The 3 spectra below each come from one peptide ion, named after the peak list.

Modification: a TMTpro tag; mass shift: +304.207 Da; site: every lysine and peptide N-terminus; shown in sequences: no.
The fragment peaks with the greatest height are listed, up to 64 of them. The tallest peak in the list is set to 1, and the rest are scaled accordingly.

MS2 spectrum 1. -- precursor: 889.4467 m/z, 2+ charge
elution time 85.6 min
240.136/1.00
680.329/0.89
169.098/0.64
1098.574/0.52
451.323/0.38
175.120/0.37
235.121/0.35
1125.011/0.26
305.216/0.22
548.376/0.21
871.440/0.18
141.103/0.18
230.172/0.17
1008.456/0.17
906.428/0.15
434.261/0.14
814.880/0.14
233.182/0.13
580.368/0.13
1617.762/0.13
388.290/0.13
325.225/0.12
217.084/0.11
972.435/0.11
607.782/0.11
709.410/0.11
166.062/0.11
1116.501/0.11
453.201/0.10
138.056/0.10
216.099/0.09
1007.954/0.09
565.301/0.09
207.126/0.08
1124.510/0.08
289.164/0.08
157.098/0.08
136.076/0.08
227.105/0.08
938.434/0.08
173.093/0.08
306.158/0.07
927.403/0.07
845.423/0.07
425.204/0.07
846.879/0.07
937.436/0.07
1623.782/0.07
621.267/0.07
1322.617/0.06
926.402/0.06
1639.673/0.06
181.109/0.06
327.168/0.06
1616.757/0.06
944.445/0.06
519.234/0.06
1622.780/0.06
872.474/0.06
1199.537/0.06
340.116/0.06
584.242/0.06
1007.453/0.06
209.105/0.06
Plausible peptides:
* EMDPEYEEK: very strong
Modified residues: only the fixed ones
Precursor error: +2.9 ppm
Taxon: Mus musculus
Order not fixed by the main ion series: P4-E5
Fragment matches: 136.076 imm. Y, 305.216 tag ion, 434.261 b1, 451.323 y1, 565.301 b2, 580.368 y2, 680.329 b3, 709.410 y3, 872.474 y4, 906.428 b5, 1098.574 y6

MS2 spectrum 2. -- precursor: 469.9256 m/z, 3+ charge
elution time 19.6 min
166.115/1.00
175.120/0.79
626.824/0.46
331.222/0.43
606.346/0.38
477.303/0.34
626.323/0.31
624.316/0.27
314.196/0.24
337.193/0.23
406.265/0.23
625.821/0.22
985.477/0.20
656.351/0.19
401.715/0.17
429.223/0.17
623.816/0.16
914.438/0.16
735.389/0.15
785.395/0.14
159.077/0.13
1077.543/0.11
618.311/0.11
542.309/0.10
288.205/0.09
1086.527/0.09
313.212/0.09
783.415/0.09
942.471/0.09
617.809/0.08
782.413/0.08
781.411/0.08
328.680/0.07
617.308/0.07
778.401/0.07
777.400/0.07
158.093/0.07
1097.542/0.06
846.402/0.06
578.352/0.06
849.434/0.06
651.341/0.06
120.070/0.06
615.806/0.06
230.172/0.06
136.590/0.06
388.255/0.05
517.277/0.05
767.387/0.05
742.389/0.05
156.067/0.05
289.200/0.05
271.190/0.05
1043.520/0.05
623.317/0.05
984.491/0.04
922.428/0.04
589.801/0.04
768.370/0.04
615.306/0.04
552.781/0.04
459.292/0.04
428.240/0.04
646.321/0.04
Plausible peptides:
* TAEENLDRR: very strong
Modified residues: only the fixed ones
Precursor error: +7.9 ppm
Taxon: Mus musculus
Order not fixed by the main ion series: L6-D7
Fragment matches: 158.093 y1-NH3, 166.115 y2^2, 175.120 y1, 313.212 y2-H2O, 314.196 y2-NH3, 328.680 y5-NH3^2, 331.222 y2, 337.193 y5^2, 401.715 y6^2, 406.265 b1, 428.240 y3-H2O, 429.223 y3-NH3, 459.292 b2-H2O, 477.303 b2, 542.309 y4-NH3, 578.352 a3, 606.346 b3, 656.351 y5-NH3, 735.389 b4, 785.395 y6-NH3, 849.434 b5, 914.438 y7-NH3, 984.491 y8-H2O, 985.477 y8-NH3, 1077.543 b7

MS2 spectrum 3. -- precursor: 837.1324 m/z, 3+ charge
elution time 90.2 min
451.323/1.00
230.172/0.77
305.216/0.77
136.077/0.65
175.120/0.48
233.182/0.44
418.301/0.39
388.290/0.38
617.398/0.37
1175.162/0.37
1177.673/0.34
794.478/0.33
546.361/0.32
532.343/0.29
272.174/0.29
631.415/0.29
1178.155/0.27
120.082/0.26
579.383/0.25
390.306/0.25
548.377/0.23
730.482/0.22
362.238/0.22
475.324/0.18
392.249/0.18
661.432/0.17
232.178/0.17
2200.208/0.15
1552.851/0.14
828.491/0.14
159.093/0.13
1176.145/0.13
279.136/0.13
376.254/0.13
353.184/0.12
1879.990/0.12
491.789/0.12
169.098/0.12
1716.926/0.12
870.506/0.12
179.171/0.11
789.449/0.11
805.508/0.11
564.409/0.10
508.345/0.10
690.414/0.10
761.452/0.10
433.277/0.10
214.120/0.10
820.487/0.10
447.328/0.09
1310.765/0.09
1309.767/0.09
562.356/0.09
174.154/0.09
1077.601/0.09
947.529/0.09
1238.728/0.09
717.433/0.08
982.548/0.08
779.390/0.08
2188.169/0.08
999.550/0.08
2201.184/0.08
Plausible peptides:
* INVYYNEATGNKYVPR: strong
Modified residues: only the fixed ones
Precursor error: +5.2 ppm
Taxon: Mus musculus
Order not fixed by the main ion series: N6-E7, T9-V14
Fragment matches: 136.077 imm. Y, 175.120 y1, 272.174 y2, 305.216 tag ion, 390.306 a1, 418.301 b1, 532.343 b2, 631.415 b3, 794.478 b4, 1238.728 y8, 1309.767 y9, 1310.765 y9 13C, 1552.851 y11

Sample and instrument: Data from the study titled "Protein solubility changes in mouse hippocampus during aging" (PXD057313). Species sampled: Mus musculus. Enzyme: trypsin. The instrument was Orbitrap Exploris 480, and the fragmentation method was HCD.